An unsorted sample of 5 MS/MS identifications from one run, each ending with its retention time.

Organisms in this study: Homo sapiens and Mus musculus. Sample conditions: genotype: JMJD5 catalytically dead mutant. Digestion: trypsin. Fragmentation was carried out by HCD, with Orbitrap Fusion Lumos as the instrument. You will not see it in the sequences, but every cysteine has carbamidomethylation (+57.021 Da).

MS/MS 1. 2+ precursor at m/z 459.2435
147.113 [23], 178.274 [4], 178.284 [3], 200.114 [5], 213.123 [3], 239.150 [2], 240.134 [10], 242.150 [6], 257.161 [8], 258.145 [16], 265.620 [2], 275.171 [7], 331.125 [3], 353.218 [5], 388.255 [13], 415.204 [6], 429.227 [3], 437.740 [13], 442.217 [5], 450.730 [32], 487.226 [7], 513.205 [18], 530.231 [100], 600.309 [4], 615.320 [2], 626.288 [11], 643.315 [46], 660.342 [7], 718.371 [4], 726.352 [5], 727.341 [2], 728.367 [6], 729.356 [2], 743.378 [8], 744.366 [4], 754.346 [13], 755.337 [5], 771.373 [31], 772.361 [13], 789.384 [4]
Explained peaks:
147.113: y1 +K
275.171: y2 +Q
388.255: y3 +L
718.371: y6 +SQD
200.114: b1 +[Carbamyl]-R
415.204: b3 +SQ
530.231: b4 +D
265.620: b4++
643.315: b5 +L
771.373: b6 +Q
257.161: y2-H2O
258.145: y2-NH3
513.205: b4-NH3
626.288: b5-NH3
754.346: b6-NH3
615.320: a5
743.378: a6
450.730: parent-NH3++
242.150: internal LQ
331.125: internal SQD
Call: [Carbamyl]-RSQDLQK
Estimated confidence: fairly high, 90%
Other candidates: none in contention
Retention time: 7.3 min

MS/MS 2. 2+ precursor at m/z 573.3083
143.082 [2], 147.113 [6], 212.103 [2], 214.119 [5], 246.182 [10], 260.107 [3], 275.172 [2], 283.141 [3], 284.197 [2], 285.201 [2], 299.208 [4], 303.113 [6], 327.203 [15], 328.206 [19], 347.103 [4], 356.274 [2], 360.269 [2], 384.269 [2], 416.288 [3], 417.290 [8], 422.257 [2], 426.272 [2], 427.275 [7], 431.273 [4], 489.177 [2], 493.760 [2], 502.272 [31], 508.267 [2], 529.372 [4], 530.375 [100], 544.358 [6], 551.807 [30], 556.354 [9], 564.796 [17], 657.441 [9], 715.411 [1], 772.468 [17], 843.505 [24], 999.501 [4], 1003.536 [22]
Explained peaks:
147.113: y1 +K
275.172: y3 +GA
431.273: y4 +R
544.358: y5 +I
657.441: y6 +L
772.468: y7 +D
843.505: y8 +A
422.257: y8++
1003.536: y9 +C
502.272: y9++
143.082: b1 +[Carbamyl]-V
303.113: b2 +C
489.177: b4 +AD
999.501: b9
493.760: y9-NH3++
564.796: parent-NH3++
347.103: internal CAD
Call: [Carbamyl]-VCADLIRGAK
Estimated confidence: fairly high, 85%
Other candidates: none in contention
Retention time: 33.1 min

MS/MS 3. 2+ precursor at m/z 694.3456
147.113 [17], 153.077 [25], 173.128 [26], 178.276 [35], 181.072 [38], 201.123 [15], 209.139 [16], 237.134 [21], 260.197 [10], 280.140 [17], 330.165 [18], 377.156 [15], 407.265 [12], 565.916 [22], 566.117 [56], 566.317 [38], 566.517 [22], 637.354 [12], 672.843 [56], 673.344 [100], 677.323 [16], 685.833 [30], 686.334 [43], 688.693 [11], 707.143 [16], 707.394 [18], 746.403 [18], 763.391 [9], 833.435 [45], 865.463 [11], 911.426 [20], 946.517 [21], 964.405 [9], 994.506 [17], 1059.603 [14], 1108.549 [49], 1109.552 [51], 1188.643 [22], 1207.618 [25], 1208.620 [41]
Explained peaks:
147.113: y1 +K
260.197: y2 +L
407.265: y3 +F
637.354: y5 +TE
865.463: y7 +EV
994.506: y8 +E
1108.549: y9 +N
1207.618: y10 +V
181.072: b1 +[Carbamyl]-H
280.140: b2 +V
377.156: b3-NH3
964.405: b8-NH3
153.077: a1
685.833: parent-NH3++
330.165: internal EVT
686.334: parent-NH3++ isotope
1109.552: y9 isotope
Call: [Carbamyl]-HVNEEVTEFLK
Estimated confidence: fairly high, 90%
Other candidates: none in contention
Retention time: 39.4 min

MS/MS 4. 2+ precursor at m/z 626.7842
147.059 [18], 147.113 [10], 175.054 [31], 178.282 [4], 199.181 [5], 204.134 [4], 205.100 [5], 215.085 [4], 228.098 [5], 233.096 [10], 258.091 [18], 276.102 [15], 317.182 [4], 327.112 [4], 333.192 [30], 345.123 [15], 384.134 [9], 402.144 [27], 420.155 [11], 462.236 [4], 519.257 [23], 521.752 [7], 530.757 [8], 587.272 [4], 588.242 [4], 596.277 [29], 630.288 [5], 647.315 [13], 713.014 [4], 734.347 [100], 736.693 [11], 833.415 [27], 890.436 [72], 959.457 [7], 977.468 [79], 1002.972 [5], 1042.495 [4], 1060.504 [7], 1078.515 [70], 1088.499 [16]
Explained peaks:
147.113: y1 +K
333.192: y2 +W
462.236: y3 +E
519.257: y4 +G
647.315: y5 +Q
734.347: y6 +S
833.415: y7 +V
890.436: y8 +G
977.468: y9 +S
1078.515: y10 +T
175.054: b1 +[Carbamyl]-M
276.102: b2 +T
420.155: b4 +SG
630.288: y5-NH3
959.457: y9-H2O
1060.504: y10-H2O
530.757: y10-H2O++
258.091: b2-H2O
345.123: b3-H2O
402.144: b4-H2O
588.242: b6-H2O
147.059: a1
Call: [Carbamyl]-MTSGVSQGEWK
Estimated confidence: fairly high, 85%
Other candidates: none in contention
Retention time: 33.1 min

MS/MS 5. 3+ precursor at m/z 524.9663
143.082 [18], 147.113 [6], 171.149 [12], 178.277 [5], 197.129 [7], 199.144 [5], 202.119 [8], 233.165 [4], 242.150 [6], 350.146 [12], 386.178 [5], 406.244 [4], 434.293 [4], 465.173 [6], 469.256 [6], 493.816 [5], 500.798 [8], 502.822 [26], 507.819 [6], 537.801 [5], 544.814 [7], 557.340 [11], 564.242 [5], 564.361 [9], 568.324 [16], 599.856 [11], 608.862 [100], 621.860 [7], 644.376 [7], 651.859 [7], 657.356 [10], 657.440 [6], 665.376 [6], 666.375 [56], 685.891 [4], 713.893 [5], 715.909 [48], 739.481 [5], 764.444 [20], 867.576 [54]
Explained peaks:
147.113: y1 +K
657.440: y6
867.576: y8 +PL
434.293: y8++
502.822: y9++ +H
608.862: y11++ +PD
406.244: y11+++
666.375: y12++ +D
715.909: y13++ +V
143.082: b1 +[Carbamyl]-V
242.150: b2 +V
713.893: b13++
599.856: y11-H2O++
350.146: internal PDH
465.173: internal DPDH
Call: [Carbamyl]-VVDPDHPLAALVRK
Estimated confidence: fairly high, 85%
Other candidates: none in contention
Retention time: 41.1 min